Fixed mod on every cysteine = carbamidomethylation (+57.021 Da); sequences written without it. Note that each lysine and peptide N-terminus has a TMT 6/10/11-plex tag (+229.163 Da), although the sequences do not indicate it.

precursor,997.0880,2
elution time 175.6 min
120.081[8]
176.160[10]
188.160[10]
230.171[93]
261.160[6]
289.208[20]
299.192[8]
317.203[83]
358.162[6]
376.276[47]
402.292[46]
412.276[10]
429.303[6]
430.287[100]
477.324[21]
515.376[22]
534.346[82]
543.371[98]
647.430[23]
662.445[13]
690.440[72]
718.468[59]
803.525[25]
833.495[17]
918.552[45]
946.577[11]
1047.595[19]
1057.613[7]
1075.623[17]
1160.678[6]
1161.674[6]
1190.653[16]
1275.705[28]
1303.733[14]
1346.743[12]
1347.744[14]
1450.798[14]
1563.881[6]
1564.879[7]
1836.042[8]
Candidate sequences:
1) SIIFIDELDAIGTK | 99%
Mods: only the fixed ones; Backbone bonds with an ion: 13 of 13; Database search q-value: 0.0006; Observed mass: 1992.161 Da; Residues the ladder does not order: none
Annotated peaks:
imm F 120.08
intact tag 230.17
internal IF 261.16
a1 289.21
b1 317.20
internal IDE 358.16
y1 376.28
a2 402.29
b2-H2O 412.28
b2 430.29
y2 477.32
a3 515.38
y3 534.35
b3 543.37
y4 647.43
a4 662.45
b4 690.44
y5 718.47
b5 803.53
y6 833.50
b6 918.55
y7 946.58
b7 1047.60
y8-H2O 1057.61
y8 1075.62
b8 1160.68
b8 M+1 1161.67
y9 1190.65
b9 1275.71
y10 1303.73
b10 1346.74
b10 M+1 1347.74
y11 1450.80
y12 1563.88
y12 M+1 1564.88

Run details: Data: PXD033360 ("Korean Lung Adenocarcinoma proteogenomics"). Sample: Homo sapiens. Digestion was done with trypsin. Run on Q Exactive, fragmented with HCD.